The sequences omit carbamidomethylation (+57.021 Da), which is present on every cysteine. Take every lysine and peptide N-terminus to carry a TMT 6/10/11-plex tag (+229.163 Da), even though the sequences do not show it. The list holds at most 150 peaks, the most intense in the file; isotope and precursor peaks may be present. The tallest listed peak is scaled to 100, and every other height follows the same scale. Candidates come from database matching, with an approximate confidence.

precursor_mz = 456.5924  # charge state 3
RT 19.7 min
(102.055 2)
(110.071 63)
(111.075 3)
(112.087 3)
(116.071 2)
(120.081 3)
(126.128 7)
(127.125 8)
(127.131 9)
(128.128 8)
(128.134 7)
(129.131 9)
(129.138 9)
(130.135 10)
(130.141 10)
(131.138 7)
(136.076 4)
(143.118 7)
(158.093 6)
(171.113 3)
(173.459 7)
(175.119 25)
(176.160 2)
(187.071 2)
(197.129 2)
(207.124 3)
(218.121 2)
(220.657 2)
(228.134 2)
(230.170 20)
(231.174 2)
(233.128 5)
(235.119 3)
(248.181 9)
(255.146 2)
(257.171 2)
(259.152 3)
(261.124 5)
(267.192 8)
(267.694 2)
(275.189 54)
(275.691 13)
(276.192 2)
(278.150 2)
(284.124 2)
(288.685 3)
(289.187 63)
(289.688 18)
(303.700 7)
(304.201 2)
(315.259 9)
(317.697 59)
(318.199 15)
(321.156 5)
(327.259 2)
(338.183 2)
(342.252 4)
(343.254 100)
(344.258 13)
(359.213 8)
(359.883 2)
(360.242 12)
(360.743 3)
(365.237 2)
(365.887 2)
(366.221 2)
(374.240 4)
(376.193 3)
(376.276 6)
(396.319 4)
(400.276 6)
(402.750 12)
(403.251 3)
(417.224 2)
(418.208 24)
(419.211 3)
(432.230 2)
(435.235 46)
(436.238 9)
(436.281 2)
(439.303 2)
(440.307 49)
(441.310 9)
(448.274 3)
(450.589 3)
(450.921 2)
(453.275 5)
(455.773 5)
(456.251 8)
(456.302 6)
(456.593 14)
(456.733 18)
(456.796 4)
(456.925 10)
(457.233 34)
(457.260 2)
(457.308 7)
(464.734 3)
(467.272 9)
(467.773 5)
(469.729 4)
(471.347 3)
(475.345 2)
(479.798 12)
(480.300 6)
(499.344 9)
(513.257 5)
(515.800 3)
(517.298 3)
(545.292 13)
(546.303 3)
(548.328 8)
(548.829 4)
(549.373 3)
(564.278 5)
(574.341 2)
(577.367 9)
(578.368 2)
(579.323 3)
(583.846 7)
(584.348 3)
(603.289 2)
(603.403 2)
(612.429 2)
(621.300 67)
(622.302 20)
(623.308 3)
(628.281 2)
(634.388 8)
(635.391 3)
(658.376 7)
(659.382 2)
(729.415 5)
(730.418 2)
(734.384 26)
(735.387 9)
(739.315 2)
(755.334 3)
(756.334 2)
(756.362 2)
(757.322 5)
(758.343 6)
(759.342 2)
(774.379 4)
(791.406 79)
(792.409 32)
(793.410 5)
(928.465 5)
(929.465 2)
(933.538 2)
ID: LPHGLGEPYR (firm, 99%)
PTMs: only the fixed ones; Theoretical neutral mass: 1366.7560 Da; Precursor mass error: -0.5 ppm; Intensity explained: 72%; Bond coverage: 9 of 9; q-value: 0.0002; Protein match: TSC22 domain family protein 4 (TSC22D4, Q9Y3Q8); Protein positions: 77-86; Protein's organism: Homo sapiens; Observed mass: 1366.755 Da
Ions assigned:
mz,ion
102.055,imm E
110.071,imm H
111.075,imm H 13C
112.087,imm R-NH3
126.128,reporter ion
127.125,reporter ion
127.131,reporter ion
128.128,reporter ion
128.134,reporter ion
129.131,reporter ion
129.138,reporter ion
130.135,reporter ion
130.141,reporter ion
131.138,reporter ion
136.076,imm Y
143.118,int(GL-CO)
158.093,y1-NH3
171.113,int(GL)
175.119,y1
187.071,int(GE)
207.124,int(PH-CO)
218.121,y3++
228.134,int(GLG)
230.170,cleaved tag
231.174,cleaved tag 13C
233.128,int(PY-CO)
235.119,int(PH)
261.124,int(PY)
284.124,int(GEP)
289.187,b3++
289.688,b3++ 13C
315.259,a1
317.697,b4++
318.199,b4++ 13C
321.156,y2-NH3
338.183,y2
343.254,b1
344.258,b1 13C
365.237,b5-H2O++
374.240,b5++
402.750,b6++
403.251,b6++ 13C
417.224,y3-H2O
418.208,y3-NH3
419.211,y3-NH3 13C
435.235,y3
436.238,y3 13C
440.307,b2
441.310,b2 13C
450.589,precursor-H2O+++
450.921,precursor-H2O+++ 13C
456.593,precursor+++
456.925,precursor+++ 13C
457.260,precursor+++ 13C2
464.734,y8++
467.272,b7++
467.773,b7++ 13C
513.257,y9++
515.800,b8++
549.373,a3
564.278,y4
577.367,b3
578.368,b3 13C
603.289,y5-H2O
621.300,y5
622.302,y5 13C
623.308,y5 13C2
634.388,b4
635.391,b4 13C
734.384,y6
735.387,y6 13C
774.379,y7-NH3
791.406,y7
792.409,y7 13C
793.410,y7 13C2
928.465,y8
929.465,y8 13C
933.538,b7

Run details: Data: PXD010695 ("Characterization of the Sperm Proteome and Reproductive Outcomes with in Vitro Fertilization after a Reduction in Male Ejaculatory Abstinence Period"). The sample analysed here came from Homo sapiens. The sample: material: sperm from semen; clinical group: normal. The proteins were cleaved with trypsin. MS instrument: Orbitrap Fusion | fragmentation: HCD.